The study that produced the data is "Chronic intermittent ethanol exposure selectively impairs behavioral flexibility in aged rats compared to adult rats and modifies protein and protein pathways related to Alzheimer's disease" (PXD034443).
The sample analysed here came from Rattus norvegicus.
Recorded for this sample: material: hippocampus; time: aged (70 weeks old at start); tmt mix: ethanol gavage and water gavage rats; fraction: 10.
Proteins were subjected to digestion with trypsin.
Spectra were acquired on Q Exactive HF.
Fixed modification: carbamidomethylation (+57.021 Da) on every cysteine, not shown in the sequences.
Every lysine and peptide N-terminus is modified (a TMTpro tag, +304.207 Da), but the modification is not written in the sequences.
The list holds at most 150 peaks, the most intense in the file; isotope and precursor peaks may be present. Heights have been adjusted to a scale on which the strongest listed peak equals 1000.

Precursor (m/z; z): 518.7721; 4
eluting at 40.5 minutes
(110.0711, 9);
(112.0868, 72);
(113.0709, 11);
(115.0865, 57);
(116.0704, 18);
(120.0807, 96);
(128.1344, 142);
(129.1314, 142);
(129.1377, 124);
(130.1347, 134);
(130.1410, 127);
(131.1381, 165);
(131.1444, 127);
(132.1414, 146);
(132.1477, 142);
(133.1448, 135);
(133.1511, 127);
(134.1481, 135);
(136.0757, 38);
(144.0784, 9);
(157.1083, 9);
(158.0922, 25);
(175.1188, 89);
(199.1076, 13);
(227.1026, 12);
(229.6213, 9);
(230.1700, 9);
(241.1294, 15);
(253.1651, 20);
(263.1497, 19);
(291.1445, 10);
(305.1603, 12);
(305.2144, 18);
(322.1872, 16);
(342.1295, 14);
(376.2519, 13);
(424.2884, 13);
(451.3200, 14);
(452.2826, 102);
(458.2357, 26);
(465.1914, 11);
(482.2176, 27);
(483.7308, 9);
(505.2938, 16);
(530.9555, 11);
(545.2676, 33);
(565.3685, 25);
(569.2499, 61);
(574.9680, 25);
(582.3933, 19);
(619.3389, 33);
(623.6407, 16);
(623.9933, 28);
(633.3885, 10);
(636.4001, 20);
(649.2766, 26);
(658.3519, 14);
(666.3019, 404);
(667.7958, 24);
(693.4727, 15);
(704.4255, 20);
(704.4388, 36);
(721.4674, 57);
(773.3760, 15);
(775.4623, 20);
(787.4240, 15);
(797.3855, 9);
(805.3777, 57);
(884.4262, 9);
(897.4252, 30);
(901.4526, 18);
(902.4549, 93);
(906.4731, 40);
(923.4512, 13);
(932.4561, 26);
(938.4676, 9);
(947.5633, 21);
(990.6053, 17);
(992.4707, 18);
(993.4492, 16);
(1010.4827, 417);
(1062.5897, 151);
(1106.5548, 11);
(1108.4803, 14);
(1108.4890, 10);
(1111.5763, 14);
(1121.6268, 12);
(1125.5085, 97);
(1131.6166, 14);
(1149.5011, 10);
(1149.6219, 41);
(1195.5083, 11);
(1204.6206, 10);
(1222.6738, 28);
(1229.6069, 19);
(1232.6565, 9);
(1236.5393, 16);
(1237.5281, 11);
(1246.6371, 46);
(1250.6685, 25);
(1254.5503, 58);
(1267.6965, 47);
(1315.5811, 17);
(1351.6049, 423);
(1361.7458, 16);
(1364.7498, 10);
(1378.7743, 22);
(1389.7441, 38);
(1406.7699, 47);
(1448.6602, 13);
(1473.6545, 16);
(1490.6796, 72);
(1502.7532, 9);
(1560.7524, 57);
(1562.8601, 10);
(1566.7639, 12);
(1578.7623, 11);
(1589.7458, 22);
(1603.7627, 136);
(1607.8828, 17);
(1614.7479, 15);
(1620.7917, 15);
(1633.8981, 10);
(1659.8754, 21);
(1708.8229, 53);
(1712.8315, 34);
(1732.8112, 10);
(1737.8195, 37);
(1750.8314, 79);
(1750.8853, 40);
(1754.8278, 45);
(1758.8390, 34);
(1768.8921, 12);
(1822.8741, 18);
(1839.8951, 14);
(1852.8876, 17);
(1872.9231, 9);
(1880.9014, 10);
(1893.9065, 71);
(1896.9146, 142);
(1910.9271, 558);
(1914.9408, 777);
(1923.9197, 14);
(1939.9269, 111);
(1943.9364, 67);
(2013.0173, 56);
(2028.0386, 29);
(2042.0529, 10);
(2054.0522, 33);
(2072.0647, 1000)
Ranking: {"FLRPEDSTRPSCFR": 0.99}
Molecular formula: C84[13C]7H143N25[15N]2O26S
Calculated monoisotopic mass: 2071.0594 Da
Precursor error: -0.0 ppm
Bond coverage: 13 of 13
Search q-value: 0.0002
Taxon: Rattus norvegicus
Fragment matches: 175.1188 [y1 +R], 322.1872 [y2 +F], 482.2176 [y3 +C], 569.2499 [y4 +S], 666.3019 [y5 +P], 923.4512 [y7 +TR], 1010.4827 [y8 +S], 1125.5085 [y9 +D], 1254.5503 [y10 +E], 1351.6049 [y11 +P], 1620.7917 [y13 +LR], 452.2826 [b1 +F], 565.3685 [b2 +L], 721.4674 [b3 +R], 947.5633 [b5 +PE], 1062.5897 [b6 +D], 1149.6219 [b7 +S], 1250.6685 [b8 +T], 1406.7699 [b9 +R], 530.9555 [b11^3 +PS], 1750.8853 [b12 +C], 157.1083 [y1-H2O], 158.0922 [y1-NH3], 305.1603 [y2-NH3], 465.1914 [y3-NH3], 649.2766 [y5-NH3], 805.3777 [y6-NH3], 992.4707 [y8-H2O], 993.4492 [y8-NH3], 1108.4803 [y9-NH3], 1236.5393 [y10-H2O], 667.7958 [y11-NH3^2], 1490.6796 [y12-NH3], 1603.7627 [y13-NH3], 704.4388 [b3-NH3], 1131.6166 [b7-H2O], 1232.6565 [b8-H2O], 1389.7441 [b9-NH3], 787.4240 [b11-NH3^2], 424.2884 [a1], 693.4727 [a3], 1121.6268 [a7], 1222.6738 [a8], 1378.7743 [a9], 2072.0647 [prec], 342.1295 [int(PED)], 112.0868 [Imm-R-NH3], 120.0807 [Imm-F], 305.2144 [intact tag], 128.1344 [tag reporter], 129.1314 [tag reporter], 129.1377 [tag reporter], 130.1347 [tag reporter], 130.1410 [tag reporter], 131.1381 [tag reporter], 131.1444 [tag reporter], 132.1414 [tag reporter], 132.1477 [tag reporter], 133.1448 [tag reporter], 133.1511 [tag reporter], 134.1481 [tag reporter]